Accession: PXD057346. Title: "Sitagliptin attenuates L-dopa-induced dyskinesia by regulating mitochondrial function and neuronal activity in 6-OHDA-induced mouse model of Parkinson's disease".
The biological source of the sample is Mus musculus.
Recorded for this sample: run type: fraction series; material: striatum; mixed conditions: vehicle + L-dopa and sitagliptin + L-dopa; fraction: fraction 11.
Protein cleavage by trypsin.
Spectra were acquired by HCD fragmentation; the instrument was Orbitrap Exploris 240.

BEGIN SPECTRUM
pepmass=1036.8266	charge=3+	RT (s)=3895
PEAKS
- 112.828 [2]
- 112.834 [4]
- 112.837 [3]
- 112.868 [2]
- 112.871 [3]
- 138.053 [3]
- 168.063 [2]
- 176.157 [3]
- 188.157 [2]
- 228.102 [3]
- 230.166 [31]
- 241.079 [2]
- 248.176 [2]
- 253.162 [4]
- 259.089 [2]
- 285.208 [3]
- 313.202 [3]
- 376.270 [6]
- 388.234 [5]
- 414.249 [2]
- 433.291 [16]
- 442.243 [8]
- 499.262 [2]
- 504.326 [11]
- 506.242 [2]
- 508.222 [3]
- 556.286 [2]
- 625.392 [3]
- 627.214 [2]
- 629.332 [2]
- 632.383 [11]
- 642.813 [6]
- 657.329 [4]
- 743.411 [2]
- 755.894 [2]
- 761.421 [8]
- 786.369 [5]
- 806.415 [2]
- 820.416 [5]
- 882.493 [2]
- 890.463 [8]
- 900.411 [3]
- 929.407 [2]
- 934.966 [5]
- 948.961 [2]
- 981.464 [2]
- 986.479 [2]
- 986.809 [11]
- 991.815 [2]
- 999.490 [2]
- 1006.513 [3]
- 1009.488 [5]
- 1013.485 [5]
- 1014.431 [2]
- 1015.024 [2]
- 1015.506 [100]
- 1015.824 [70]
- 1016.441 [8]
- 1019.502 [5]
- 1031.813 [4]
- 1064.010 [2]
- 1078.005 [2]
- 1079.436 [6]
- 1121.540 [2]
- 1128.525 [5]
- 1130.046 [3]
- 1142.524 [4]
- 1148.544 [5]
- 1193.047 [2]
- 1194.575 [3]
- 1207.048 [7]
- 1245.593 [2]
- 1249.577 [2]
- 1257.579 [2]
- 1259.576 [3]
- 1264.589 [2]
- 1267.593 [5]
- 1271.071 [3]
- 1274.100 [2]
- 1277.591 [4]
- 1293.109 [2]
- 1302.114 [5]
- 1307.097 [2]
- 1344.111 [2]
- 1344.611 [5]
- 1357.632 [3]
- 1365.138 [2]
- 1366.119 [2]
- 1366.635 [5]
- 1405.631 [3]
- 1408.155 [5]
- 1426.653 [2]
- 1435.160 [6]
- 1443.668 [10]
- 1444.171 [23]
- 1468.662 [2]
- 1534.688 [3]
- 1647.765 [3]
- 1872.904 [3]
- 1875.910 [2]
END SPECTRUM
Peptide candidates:
1. [TMT6plex]-M[Oxidation]EGGTENDLRILEQEEEEEQAGK[TMT6plex]	0.99
Formula: C122[13C]8H212N32[15N]2O51S; Calculated mass: 3107.4970 Da; Intensity explained: 31%; Source protein: Serrate RNA effector molecule homolog (Srrt, Q99MR6); Residues: 257-279; Taxon: Mus musculus; Residues whose order the peaks leave open: G3-T5, N7-D8, L9-I11
Assigned peaks: 230.166: tag ion, 376.270: y1+, 433.291: y2+, 442.243: b2-CH4SO+, 499.262: b3-CH4SO+, 504.326: y3+, 506.242: b2+, 556.286: b4-CH4SO+, 632.383: y4+, 657.329: b5-CH4SO+, 743.411: y5-H2O+, 761.421: y5+, 786.369: b6-CH4SO+, 890.463: y6+, 900.411: b7-CH4SO+, 1006.513: y15-H2O++, 1019.502: y7+, 1079.436: b8+, 1121.540: y17-NH3++, 1128.525: b9-CH4SO+, 1130.046: y17++, 1148.544: y8+, 1194.575: y18++, 1259.576: y9-H2O+, 1264.589: y20-H2O++, 1277.591: y9+, 1293.109: y21-H2O++, 1302.114: y21++, 1357.632: y22-H2O++, 1366.635: y22++, 1405.631: y10+, 1534.688: y11+, 1647.765: y12+